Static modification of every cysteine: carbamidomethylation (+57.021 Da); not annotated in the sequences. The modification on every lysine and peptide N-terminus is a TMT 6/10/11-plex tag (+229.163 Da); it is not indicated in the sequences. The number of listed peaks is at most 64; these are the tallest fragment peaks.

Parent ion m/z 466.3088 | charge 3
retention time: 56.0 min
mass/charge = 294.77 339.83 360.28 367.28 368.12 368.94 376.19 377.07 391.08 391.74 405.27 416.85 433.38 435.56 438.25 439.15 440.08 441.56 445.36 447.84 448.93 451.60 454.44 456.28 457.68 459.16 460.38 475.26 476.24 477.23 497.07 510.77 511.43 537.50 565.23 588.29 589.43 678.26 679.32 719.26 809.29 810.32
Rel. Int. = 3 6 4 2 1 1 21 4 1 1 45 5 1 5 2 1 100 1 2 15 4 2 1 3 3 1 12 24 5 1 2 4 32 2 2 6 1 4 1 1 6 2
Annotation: 376.19 -> y1+; 475.26 -> y2+; 588.29 -> y3+; 294.77 -> y3++; 360.28 -> y4++; 416.85 -> y5++; 367.28 -> b1+; 678.26 -> b4+; 339.83 -> b4++; 809.29 -> b5+; 405.27 -> b5++; 511.43 -> b7++; 460.38 -> precursor-H2O+++; 377.07 -> y1+ isotope; 476.24 -> y2+ isotope; 589.43 -> y3+ isotope; 679.32 -> b4+ isotope; 810.32 -> b5+ isotope
Likeliest peptide: HVVLMLVK
Assignment confidence: very high, 99%
Mods: only the fixed ones | Calculated monoisotopic mass: 1395.9042 Da | Share of listed intensity explained: 53% | Cleavages seen: 6 of 7 | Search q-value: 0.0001 | Measured neutral mass: 1395.905 Da | Residues the ladder does not order: none

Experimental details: The sample is from Mus musculus. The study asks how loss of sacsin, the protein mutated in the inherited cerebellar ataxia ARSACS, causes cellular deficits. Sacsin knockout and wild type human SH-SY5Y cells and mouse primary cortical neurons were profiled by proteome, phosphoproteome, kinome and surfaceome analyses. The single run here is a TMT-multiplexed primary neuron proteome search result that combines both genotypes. The proteins had been digested by trypsin. These are CID spectra. MS2 resolution: low (0.5 m/z tolerance).